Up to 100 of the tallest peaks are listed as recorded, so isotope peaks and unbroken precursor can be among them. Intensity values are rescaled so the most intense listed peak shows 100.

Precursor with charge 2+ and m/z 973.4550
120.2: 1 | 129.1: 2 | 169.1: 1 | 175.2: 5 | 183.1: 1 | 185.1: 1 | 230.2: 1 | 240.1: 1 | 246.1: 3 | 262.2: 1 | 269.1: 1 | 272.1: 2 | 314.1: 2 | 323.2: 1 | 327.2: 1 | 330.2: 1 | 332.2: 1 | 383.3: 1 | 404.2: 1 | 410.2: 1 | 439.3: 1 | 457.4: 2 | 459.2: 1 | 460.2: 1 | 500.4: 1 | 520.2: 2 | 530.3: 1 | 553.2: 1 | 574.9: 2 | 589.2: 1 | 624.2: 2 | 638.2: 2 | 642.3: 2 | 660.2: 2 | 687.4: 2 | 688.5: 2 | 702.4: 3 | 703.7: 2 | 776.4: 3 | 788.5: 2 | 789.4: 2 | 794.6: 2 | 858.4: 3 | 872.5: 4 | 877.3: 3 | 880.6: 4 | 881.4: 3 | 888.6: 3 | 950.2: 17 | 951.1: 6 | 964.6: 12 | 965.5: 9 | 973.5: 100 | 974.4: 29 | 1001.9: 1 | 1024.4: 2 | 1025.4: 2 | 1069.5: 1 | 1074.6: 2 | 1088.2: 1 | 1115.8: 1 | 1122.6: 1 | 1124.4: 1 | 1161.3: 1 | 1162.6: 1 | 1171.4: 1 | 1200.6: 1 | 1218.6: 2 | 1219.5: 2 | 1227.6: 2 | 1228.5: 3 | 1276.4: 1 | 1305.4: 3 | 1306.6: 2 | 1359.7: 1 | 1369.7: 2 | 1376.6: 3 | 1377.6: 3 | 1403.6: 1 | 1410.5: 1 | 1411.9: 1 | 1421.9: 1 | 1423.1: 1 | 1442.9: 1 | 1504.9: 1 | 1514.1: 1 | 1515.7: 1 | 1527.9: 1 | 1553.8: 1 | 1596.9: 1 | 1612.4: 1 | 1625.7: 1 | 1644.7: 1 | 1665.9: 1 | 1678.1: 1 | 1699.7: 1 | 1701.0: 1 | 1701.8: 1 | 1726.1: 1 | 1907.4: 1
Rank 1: NGPTSLASGHFTGSNVEDR - confident, 99%
Mods: none
Formula: C80H124N26O31
Theoretical neutral mass: 1944.8926 Da
Error: +1.5 ppm
Intensity explained: 18%
Bonds covered: 11 of 18
Protein's organism: Mus musculus
Interpreted peaks: 120.2 [immonium F]; 175.2 [y(1)]; 269.1 [b(3)]; 272.1 [y(2)-H2O]; 439.3 [b(5)-H2O]; 457.4 [b(5)]; 553.2 [b(6)-NH3]; 624.2 [b(7)-NH3]; 702.4 [y(6)-NH3]; 776.4 [y(7)]; 877.3 [y(8)]; 964.6 [parent-H2O++]; 1024.4 [y(9)]; 1069.5 [b(11)]; 1200.6 [y(11)-H2O]; 1218.6 [y(11)]; 1219.5 [y(11) M+1]; 1227.6 [b(13)]; 1305.4 [y(12)]; 1359.7 [y(13)-NH3]; 1376.6 [y(13)]; 1377.6 [y(13) M+1]; 1410.5 [b(15)-H2O]; 1527.9 [b(16)]

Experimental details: Proteins were proteolysed with trypsin. For these measurements the instrument was Orbitrap Fusion and fragmentation was done by HCD. Expect fragment mass errors of up to 0.5 m/z.